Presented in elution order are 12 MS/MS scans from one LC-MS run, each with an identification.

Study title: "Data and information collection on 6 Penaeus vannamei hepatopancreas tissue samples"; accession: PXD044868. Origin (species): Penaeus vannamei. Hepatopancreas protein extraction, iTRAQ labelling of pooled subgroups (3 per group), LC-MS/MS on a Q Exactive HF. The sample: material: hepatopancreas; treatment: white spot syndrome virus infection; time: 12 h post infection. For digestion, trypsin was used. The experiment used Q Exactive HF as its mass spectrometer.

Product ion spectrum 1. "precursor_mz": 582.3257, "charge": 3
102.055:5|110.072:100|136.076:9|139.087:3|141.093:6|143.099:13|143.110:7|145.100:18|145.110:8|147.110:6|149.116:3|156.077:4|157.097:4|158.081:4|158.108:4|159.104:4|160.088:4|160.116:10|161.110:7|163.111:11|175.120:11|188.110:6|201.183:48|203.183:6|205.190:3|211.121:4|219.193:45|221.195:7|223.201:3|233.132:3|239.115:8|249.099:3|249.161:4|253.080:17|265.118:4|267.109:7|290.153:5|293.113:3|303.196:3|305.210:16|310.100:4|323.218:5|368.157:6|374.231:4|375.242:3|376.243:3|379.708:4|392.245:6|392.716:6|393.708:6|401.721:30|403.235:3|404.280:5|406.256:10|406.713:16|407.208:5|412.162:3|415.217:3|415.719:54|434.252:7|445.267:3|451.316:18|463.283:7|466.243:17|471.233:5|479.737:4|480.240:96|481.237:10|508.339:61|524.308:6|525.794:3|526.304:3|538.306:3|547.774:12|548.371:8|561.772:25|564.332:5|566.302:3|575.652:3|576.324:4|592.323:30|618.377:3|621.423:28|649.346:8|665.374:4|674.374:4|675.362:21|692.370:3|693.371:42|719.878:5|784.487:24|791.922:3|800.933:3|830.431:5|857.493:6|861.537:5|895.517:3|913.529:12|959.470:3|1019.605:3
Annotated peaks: 110.072 [immonium H], 480.240 [b6^2], 508.339 [y2], 415.719 [b5^2], 693.371 [b4], 592.323 [b3], 621.423 [y3], 561.772 [b7^2], 784.487 [y4], 675.362 [b4-18], 451.316 [y1], 305.210 [tag ion], 406.713 [b5-18^2], 913.529 [y5], 136.076 [immonium Y], 239.115 [internal-TH], 463.283 [b2], 267.109 [internal-HE], 392.245 [b1], 368.157 [internal-ETH], 471.233 [b6-18^2], 564.332 [a3], 830.431 [b5], 102.055 [immonium E], 665.374 [a4], 265.118 [internal-EY-28], 576.324 [y7^2], 211.121 [internal-TH-28], 959.470 [b6], 293.113 [internal-EY], 525.794 [y6^2], 575.652 [parent-18^3], 249.099 [internal-HE-18], 895.517 [y5-18], 445.267 [b2-18]
Possible peptides:
1. [iTRAQ8plex]-SAETHEYIGK[iTRAQ8plex] isolated at M+2	confident, 99%
PTMs: an iTRAQ 8-plex tag on the N-terminus and an iTRAQ 8-plex tag on K10; Theoretical neutral mass: 1741.9460 Da; Cleavages seen: 9 of 9; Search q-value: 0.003; Species: Penaeus vannamei

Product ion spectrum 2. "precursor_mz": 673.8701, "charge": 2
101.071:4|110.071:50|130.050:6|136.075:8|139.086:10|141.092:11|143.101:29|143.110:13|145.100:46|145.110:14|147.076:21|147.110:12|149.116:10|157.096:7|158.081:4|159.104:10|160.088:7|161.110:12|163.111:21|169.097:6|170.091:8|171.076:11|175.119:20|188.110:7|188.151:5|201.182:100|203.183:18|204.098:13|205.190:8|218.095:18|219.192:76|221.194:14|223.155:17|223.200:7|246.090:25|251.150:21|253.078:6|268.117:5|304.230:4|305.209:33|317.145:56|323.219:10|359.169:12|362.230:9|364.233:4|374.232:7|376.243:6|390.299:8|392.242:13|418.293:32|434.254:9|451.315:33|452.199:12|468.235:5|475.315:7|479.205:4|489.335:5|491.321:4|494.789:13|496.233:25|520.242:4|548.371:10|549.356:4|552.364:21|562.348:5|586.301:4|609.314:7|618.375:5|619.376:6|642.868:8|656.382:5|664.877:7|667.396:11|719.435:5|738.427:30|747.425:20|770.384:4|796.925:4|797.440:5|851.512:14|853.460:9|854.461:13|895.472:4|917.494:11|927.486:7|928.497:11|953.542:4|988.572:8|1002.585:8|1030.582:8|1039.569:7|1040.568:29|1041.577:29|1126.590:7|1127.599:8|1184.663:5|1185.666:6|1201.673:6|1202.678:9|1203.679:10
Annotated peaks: 110.071 [immonium H], 305.209 [tag ion], 451.315 [y1], 738.427 [y4], 496.233 [b4], 246.090 [b2], 552.364 [y2], 218.095 [a2], 851.512 [y5], 494.789 [y6^2], 359.169 [b3], 667.396 [y3], 988.572 [y6], 609.314 [b5], 468.235 [a4], 364.233 [internal-IHI], 479.205 [b4-17]
Possible peptides:
1. NMIHIADTK[iTRAQ8plex]	confident, 99%
PTMs: an iTRAQ 8-plex tag on K9; Theoretical neutral mass: 1345.7331 Da; Cleavages seen: 7 of 8; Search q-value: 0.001; Species: Penaeus vannamei

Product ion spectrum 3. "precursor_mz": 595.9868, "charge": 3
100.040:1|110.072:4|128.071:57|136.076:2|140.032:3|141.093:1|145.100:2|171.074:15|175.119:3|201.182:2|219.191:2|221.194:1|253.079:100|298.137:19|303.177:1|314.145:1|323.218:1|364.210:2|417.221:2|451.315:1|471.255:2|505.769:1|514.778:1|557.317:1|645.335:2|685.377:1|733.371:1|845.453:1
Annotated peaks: 110.072 [immonium H], 175.119 [y1], 471.255 [b5^2], 364.210 [b3^2], 645.335 [y5], 417.221 [y3], 845.453 [y7], 505.769 [b6-18^2], 514.778 [b6^2], 303.177 [y2], 685.377 [b9^2]
Possible peptides:
1. [iTRAQ8plex]-RHEVDSILN[Deamidated]NQR	probable, 85%
PTMs: an iTRAQ 8-plex tag on the N-terminus and deamidation on N9; Theoretical neutral mass: 1784.9436 Da; Cleavages seen: 7 of 11; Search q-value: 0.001; Species: Penaeus vannamei

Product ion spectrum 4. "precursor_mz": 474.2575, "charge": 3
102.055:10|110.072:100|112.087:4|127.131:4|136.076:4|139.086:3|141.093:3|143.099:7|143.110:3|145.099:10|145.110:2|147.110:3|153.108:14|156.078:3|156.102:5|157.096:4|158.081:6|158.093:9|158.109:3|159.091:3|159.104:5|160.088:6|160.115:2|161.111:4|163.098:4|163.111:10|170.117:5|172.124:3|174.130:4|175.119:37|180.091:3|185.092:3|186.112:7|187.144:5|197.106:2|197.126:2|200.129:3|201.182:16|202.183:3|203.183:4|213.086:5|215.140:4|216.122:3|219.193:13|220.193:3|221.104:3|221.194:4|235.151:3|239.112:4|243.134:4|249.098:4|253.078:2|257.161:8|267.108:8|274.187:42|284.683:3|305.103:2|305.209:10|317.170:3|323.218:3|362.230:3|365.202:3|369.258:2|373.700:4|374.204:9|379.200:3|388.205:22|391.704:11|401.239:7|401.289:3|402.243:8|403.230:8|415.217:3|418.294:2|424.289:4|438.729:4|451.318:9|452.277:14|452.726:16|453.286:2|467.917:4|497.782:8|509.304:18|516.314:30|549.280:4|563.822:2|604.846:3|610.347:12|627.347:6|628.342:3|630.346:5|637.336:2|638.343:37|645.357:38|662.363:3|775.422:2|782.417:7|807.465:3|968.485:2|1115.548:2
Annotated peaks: 110.072 [immonium H], 274.187 [y2], 645.357 [y5], 175.119 [y1], 638.343 [b3], 516.314 [y4], 388.205 [b4^2], 509.304 [b2], 452.726 [b5^2], 452.277 [b1], 610.347 [a3], 102.055 [immonium E], 158.093 [y1-17], 403.230 [y3], 267.108 [internal-EH], 257.161 [y2-17], 782.417 [y6], 627.347 [y5-18], 243.134 [internal-EL], 249.098 [internal-EH-18], 215.140 [internal-EL-28], 239.112 [internal-EH-28], 467.917 [parent-18^3], 424.289 [a1], 112.087 [immonium R-17], 379.200 [b4-18^2], 968.485 [y8]
Possible peptides:
1. [iTRAQ8plex]-FGEHELEVR isolated at M+1	confident, 99%
PTMs: an iTRAQ 8-plex tag on the N-terminus; Theoretical neutral mass: 1418.7461 Da; Cleavages seen: 8 of 8; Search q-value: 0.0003; Species: Penaeus vannamei

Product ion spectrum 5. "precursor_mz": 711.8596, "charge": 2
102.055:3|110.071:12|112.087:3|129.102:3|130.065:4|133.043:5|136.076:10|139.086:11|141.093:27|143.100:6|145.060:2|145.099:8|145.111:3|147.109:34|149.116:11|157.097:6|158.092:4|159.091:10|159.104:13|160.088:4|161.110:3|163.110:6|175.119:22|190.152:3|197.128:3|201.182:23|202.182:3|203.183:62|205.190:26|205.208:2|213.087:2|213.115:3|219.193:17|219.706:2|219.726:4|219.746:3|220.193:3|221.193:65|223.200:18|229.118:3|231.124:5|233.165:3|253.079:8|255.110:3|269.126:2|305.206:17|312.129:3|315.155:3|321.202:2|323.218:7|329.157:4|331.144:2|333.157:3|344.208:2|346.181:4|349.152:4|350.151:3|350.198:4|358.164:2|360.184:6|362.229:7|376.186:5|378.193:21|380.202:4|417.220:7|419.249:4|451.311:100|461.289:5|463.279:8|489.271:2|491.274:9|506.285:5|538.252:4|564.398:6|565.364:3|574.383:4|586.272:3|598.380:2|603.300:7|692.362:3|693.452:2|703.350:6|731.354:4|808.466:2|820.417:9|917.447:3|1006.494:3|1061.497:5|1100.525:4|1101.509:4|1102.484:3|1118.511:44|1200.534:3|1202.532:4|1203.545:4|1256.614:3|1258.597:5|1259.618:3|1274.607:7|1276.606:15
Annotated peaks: 175.119 [y1], 159.091 [immonium W], 820.417 [b5], 417.220 [y4], 603.300 [y5], 362.229 [b1], 703.350 [parent-17^2], 1061.497 [y9], 506.285 [b3], 346.181 [y3], 329.157 [y3-17], 158.092 [y1-17], 731.354 [y6], 419.249 [b2], 112.087 [immonium R-17], 692.362 [b4], 1006.494 [b6], 586.272 [y5-17], 917.447 [y7]
Possible peptides:
1. [iTRAQ8plex]-GGSWQWAGNR	probable, 90%
PTMs: an iTRAQ 8-plex tag on the N-terminus; Theoretical neutral mass: 1421.7107 Da; Cleavages seen: 8 of 9; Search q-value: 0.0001; Specificity: one end was not made by the enzyme

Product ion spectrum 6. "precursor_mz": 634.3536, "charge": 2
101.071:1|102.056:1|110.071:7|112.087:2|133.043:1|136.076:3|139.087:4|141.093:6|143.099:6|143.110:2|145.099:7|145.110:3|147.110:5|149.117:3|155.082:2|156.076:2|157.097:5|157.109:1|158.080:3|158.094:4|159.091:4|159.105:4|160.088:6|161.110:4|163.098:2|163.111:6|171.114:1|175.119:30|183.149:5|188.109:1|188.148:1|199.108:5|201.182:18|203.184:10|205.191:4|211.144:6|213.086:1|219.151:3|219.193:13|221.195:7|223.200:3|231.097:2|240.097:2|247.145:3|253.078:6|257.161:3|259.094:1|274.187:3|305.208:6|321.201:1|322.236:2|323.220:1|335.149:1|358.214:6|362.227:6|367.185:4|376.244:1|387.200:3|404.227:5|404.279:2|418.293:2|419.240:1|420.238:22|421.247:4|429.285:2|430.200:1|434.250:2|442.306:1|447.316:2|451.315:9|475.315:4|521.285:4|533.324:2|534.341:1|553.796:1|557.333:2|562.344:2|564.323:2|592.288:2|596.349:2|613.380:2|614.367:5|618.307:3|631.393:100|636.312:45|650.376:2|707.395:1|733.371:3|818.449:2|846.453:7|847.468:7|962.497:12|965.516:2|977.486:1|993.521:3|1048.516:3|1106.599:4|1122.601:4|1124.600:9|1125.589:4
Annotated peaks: 631.393 [y5], 636.312 [b3], 175.119 [y1], 420.238 [b1], 847.468 [y7], 846.453 [b5], 211.144 [internal-PL], 358.214 [internal-PLF], 614.367 [y5-17], 404.227 [y3-17], 183.149 [internal-PL-28], 158.094 [y1-17], 521.285 [b2], 274.187 [y2], 257.161 [y2-17], 219.151 [internal-FV-28], 993.521 [b6], 247.145 [internal-FV], 618.307 [b3-18], 733.371 [b4], 112.087 [immonium R-17], 213.086 [internal-DP], 534.341 [y4], 157.109 [y1-18]
Possible peptides:
1. [iTRAQ8plex]-DTDPLFVR isolated at M+1	confident, 99%
PTMs: an iTRAQ 8-plex tag on the N-terminus; Theoretical neutral mass: 1265.6923 Da; Cleavages seen: 7 of 7; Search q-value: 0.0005; Species: Penaeus vannamei

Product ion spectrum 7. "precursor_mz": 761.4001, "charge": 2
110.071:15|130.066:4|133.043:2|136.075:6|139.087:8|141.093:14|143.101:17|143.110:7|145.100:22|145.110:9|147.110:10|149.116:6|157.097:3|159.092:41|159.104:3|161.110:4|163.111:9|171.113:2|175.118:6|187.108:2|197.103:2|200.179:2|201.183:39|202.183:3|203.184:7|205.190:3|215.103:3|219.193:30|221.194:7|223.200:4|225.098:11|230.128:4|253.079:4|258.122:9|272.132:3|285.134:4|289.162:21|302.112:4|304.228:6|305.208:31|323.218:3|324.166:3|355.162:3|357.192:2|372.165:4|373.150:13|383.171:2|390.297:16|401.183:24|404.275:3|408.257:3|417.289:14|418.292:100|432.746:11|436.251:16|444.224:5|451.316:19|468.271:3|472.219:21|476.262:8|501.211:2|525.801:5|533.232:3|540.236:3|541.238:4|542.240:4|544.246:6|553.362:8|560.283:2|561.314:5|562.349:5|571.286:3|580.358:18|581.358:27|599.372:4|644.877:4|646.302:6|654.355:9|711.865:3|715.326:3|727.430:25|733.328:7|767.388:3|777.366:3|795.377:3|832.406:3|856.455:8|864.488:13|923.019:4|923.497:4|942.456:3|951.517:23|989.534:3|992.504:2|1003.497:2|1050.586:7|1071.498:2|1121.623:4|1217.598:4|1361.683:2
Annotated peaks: 159.092 [immonium W], 727.430 [y3], 401.183 [b3], 951.517 [y5], 472.219 [b4], 451.316 [y1], 580.358 [y2], 110.071 [immonium H], 864.488 [y4], 373.150 [internal-DWA], 654.355 [y8^2], 476.262 [y5^2], 1050.586 [y6], 561.314 [y7^2], 444.224 [a4], 525.801 [y6^2], 562.349 [y2-18], 1121.623 [y7], 372.165 [internal-SHF], 777.366 [b7-18], 571.286 [b5], 324.166 [internal-VSH], 215.103 [b2], 942.456 [b8], 711.865 [y9^2], 795.377 [b7], 501.211 [internal-SHFE], 357.192 [internal-WAV], 187.108 [a2], 1071.498 [b9], 383.171 [b3-18]
Possible peptides:
1. VDWAVSHFEK[iTRAQ8plex]	confident, 99%
PTMs: an iTRAQ 8-plex tag on K10; Theoretical neutral mass: 1520.7930 Da; Cleavages seen: 9 of 9; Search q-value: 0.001; Species: Penaeus vannamei

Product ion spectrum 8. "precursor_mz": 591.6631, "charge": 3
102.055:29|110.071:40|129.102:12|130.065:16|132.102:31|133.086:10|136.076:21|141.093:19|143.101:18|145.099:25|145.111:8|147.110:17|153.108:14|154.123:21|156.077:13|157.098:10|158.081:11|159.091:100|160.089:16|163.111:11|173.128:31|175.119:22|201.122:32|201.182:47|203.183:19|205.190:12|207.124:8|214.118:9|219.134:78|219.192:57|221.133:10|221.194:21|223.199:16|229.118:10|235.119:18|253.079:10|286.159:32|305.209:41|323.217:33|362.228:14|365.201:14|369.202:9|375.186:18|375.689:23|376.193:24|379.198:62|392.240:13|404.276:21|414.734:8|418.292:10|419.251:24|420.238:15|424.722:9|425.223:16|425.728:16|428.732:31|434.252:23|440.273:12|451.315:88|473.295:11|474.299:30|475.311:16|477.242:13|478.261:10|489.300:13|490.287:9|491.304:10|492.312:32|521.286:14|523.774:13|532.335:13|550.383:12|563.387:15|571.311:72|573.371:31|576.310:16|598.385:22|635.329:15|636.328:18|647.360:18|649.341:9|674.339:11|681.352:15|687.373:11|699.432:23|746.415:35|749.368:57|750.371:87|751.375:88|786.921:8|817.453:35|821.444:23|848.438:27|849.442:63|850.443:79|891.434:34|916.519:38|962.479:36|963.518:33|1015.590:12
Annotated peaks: 159.091 [immonium W], 571.311 [b2], 379.198 [b3^2], 110.071 [immonium H], 916.519 [y9], 817.453 [y8], 746.415 [y7], 286.159 [b2^2], 428.732 [b4^2], 102.055 [immonium E], 434.252 [b1], 175.119 [y1], 576.310 [y5], 365.201 [y7-17^2], 477.242 [y4], 1015.590 [y10], 478.261 [b5^2]
Possible peptides:
1. [iTRAQ8plex]-EHWVVAGIVSSQR isolated at M+1	confident, 99%
PTMs: an iTRAQ 8-plex tag on the N-terminus; Theoretical neutral mass: 1770.9684 Da; Cleavages seen: 9 of 12; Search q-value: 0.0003; Species: Penaeus vannamei

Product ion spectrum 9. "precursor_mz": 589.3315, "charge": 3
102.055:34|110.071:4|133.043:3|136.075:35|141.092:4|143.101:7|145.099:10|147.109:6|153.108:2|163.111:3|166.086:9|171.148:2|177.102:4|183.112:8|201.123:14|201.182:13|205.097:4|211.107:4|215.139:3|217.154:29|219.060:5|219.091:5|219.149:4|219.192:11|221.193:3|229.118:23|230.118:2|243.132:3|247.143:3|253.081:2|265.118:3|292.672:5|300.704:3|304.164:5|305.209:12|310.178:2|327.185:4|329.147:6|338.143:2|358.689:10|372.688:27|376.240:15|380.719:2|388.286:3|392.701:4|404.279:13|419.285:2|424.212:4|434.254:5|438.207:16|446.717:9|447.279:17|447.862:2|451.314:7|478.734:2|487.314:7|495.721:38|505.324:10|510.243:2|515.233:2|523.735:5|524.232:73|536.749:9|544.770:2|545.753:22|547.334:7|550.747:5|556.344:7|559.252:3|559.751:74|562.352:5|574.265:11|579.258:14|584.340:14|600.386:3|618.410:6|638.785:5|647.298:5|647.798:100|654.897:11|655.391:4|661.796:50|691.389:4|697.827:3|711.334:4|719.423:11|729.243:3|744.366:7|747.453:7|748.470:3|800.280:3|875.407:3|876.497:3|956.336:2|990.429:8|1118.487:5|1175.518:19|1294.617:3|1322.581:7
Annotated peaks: 136.075 [immonium Y], 102.055 [immonium E], 404.279 [b1], 305.209 [tag ion], 654.897 [b6^2], 719.423 [b7^2], 505.324 [b2], 166.086 [y1], 747.453 [b4], 487.314 [b2-18], 329.147 [y2], 618.410 [b3], 876.497 [b5]
Possible peptides:
1. [iTRAQ8plex]-VTLEEK[iTRAQ8plex]EYF	probable, 90%
PTMs: an iTRAQ 8-plex tag on the N-terminus and an iTRAQ 8-plex tag on K6; Theoretical neutral mass: 1764.9759 Da; Cleavages seen: 8 of 8; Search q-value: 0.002; Specificity: one end was not made by the enzyme

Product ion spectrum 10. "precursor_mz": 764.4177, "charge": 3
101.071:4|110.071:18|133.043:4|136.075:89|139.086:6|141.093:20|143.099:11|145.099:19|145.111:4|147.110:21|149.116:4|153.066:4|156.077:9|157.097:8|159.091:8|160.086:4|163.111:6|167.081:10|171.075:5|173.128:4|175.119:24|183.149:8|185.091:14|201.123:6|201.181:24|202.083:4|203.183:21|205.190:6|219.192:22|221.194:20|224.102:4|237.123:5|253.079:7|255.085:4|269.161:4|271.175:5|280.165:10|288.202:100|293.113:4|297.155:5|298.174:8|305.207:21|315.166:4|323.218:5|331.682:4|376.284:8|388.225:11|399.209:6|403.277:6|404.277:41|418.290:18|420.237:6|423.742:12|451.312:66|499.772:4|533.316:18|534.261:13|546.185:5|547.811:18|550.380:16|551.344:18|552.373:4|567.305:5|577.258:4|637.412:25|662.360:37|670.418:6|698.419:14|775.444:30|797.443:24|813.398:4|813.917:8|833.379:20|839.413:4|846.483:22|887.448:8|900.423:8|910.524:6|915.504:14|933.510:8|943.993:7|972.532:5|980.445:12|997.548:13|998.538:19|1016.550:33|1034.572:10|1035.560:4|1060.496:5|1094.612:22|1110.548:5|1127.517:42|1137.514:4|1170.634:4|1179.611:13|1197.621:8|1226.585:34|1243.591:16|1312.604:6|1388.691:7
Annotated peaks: 136.075 [immonium Y], 451.312 [y1], 662.360 [b3], 1016.550 [b7-18], 775.444 [b4], 637.412 [y3], 797.443 [y4], 1094.612 [y7], 846.483 [b5], 305.207 [tag ion], 533.316 [b2], 418.290 [b1], 547.811 [y7^2], 550.380 [y2], 915.504 [b6-18], 997.548 [y6], 1179.611 [b8-18], 280.165 [internal-PSL-18], 1034.572 [b7], 1197.621 [b8], 298.174 [internal-PSL], 933.510 [b6], 910.524 [y5], 133.043 [immonium C(cam)]
Possible peptides:
1. [iTRAQ8plex]-LDELASTYPSLC[Carbamidomethyl]SVK[iTRAQ8plex]	confident, 99%
PTMs: an iTRAQ 8-plex tag on the N-terminus, carbamidomethylation on C12 and an iTRAQ 8-plex tag on K15; Theoretical neutral mass: 2290.2340 Da; Cleavages seen: 14 of 14; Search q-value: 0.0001; Species: Penaeus vannamei; Specificity: one end was not made by the enzyme

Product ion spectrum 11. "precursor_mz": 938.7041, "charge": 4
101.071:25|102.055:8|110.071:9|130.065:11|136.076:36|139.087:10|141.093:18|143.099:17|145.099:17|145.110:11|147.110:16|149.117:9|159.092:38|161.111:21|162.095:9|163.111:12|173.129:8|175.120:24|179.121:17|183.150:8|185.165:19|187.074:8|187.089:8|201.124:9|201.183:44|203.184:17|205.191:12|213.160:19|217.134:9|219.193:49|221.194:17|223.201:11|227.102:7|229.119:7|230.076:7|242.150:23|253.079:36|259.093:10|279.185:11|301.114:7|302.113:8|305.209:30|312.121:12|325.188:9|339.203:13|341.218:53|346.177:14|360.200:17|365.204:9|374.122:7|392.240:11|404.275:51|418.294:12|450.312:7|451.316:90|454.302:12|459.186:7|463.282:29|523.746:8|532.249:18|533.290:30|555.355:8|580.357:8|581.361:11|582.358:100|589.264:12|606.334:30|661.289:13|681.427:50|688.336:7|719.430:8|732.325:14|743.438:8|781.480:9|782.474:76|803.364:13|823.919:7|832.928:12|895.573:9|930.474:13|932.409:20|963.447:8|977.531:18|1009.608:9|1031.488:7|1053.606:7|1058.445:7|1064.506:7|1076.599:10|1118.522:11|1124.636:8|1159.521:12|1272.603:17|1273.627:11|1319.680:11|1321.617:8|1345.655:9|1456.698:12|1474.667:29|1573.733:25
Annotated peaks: 136.076 [immonium Y], 463.282 [b2], 101.071 [immonium Q], 175.120 [y1], 932.409 [y10], 532.249 [y6], 360.200 [y4], 732.325 [y8], 661.289 [y7], 803.364 [y9], 1456.698 [y15], 392.240 [b1], 1118.522 [y12], 963.447 [b6], 102.055 [immonium E], 1031.488 [y11], 1064.506 [b7]
Possible peptides:
1. [iTRAQ8plex]-SAPC[Carbamidomethyl]DQTLDLDYIQGGSVAPLQSVEAAEGDAGGR	probable, 90%
PTMs: an iTRAQ 8-plex tag on the N-terminus and carbamidomethylation on C4; Theoretical neutral mass: 3750.7950 Da; Cleavages seen: 14 of 33; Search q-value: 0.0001; Species: Penaeus vannamei; Specificity: one end was not made by the enzyme

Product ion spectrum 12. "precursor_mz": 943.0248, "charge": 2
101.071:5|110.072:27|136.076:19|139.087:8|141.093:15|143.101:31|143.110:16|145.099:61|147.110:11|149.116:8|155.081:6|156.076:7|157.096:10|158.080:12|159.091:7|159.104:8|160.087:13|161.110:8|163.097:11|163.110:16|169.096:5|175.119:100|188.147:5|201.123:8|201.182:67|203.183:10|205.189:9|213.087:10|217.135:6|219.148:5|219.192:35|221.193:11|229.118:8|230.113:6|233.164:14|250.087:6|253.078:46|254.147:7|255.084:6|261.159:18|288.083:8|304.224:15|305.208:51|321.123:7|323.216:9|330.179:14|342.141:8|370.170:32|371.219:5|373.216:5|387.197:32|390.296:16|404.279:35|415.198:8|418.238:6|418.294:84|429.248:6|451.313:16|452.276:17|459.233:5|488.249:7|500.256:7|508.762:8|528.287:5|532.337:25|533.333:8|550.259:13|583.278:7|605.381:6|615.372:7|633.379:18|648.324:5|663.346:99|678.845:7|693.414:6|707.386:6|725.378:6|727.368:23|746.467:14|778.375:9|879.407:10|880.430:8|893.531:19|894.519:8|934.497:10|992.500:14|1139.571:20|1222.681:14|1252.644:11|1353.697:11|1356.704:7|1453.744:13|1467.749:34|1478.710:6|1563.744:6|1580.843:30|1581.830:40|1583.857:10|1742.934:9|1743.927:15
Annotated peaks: 175.119 [y1], 663.346 [y5], 418.294 [b1], 1467.749 [y12], 370.170 [y3-17], 387.197 [y3], 532.337 [b2], 1139.571 [y9], 136.076 [immonium Y], 893.531 [b5], 633.379 [b3], 390.296 [a1], 1222.681 [b8], 746.467 [b4], 992.500 [y8], 550.259 [y4], 1353.697 [y11], 1252.644 [y10], 879.407 [y7], 934.497 [parent-17^2], 778.375 [y6], 615.372 [b3-18], 488.249 [y8-17^2], 725.378 [y12-18^2], 605.381 [a3]
Possible peptides:
1. [iTRAQ8plex]-INTLFLTDLYPDR	confident, 99%
PTMs: an iTRAQ 8-plex tag on the N-terminus; Theoretical neutral mass: 1884.0300 Da; Cleavages seen: 11 of 12; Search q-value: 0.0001; Species: Penaeus vannamei; Specificity: one end was not made by the enzyme